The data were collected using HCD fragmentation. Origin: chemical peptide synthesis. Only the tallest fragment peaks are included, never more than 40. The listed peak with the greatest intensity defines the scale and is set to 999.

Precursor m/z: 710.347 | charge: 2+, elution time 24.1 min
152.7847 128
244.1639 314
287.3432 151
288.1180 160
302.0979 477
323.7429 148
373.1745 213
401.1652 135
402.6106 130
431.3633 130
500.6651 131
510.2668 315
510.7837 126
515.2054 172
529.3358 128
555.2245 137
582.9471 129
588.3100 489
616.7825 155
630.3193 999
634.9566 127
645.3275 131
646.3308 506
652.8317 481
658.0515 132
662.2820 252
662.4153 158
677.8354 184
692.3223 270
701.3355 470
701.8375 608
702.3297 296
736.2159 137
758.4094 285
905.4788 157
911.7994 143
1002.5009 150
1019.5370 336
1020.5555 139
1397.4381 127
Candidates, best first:
* DEGVNFKPTEAGR	99%
Modifications: none
Formula: C60H94N18O22
Calculated mass: 1418.6790 Da
Explained intensity: 54%
Precursor neutral mass: 1418.679 Da
Ions assigned: 630.3193 y6, 701.8375 precursor-NH3 2+, 588.3100 y11 2+, 652.8317 y12 2+, 302.0979 b3, 701.3355 precursor-H2O 2+, 1019.5370 y9, 510.2668 y9 2+, 758.4094 y7, 662.2820 b6, 515.2054 b5, 905.4788 y8, 1002.5009 y9-NH3, 401.1652 b4